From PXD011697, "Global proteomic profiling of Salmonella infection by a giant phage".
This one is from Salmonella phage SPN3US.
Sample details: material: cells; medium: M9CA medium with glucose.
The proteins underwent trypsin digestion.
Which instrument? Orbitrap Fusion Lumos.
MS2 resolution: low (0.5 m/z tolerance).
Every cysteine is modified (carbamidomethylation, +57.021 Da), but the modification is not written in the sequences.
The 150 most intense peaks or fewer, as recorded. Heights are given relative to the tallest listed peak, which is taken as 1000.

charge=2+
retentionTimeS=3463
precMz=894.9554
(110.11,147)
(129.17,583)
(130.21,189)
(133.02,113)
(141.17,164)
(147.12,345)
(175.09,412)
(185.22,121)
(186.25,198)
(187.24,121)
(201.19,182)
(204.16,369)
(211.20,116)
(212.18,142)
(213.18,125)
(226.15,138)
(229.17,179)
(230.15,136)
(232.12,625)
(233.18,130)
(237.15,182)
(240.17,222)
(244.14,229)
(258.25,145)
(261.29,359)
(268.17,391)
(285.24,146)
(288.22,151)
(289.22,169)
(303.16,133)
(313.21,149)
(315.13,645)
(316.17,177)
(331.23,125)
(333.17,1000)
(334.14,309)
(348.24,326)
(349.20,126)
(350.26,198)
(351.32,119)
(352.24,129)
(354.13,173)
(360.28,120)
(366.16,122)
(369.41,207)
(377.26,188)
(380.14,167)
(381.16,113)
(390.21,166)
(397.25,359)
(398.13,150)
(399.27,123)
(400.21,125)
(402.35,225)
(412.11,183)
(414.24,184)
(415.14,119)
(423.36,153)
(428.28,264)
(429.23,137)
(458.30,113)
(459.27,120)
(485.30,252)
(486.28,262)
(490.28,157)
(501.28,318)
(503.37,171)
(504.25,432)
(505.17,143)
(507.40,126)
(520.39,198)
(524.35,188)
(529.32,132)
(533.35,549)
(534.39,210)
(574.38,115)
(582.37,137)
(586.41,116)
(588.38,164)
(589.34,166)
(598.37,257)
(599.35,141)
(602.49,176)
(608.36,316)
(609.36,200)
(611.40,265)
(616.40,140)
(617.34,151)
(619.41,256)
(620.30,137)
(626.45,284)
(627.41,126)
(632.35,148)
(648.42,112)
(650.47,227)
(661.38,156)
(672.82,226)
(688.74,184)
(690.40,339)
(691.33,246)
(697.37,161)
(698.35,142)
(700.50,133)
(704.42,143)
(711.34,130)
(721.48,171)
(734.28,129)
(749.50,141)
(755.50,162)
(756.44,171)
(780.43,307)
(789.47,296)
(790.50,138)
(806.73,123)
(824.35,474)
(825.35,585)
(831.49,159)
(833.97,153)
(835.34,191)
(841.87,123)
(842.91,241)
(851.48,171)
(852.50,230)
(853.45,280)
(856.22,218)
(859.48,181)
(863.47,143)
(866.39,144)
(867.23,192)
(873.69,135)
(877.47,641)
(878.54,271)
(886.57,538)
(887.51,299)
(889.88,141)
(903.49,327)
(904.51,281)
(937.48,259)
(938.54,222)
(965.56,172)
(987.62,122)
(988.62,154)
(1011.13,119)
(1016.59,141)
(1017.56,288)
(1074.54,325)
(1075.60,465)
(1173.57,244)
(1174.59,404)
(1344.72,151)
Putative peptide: CATLGIVHLYQGQSNK
Chance of being right: 99%
Other contenders: none in contention
Mods: only the fixed ones; Chemical formula: C77H125N23O24S; Bonds covered: 12 of 15; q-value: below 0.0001
Peaks accounted for: immonium H at 110.11 | y1-H2O at 129.17 | a1 at 133.02 | y1 at 147.12 | a2 at 204.16 | b2 at 232.12 | y2-NH3 at 244.14 | y2 at 261.29 | b3-H2O at 315.13 | y3-NH3 at 331.23 | b3 at 333.17 | y3 at 348.24 | b4-H2O at 428.28 | y4-H2O at 458.30 | y4-NH3 at 459.27 | b5-H2O at 485.30 | b5 at 503.37 | y5 at 533.35 | y5 M+1 at 534.39 | a6 at 588.38 | b6-H2O at 598.37 | b6 at 616.40 | y6 at 661.38 | b7-H2O at 697.37 | y7 at 824.35 | b8 at 852.50 | y8 at 937.48 | b9 at 965.56 | y9 at 1074.54 | y10 at 1173.57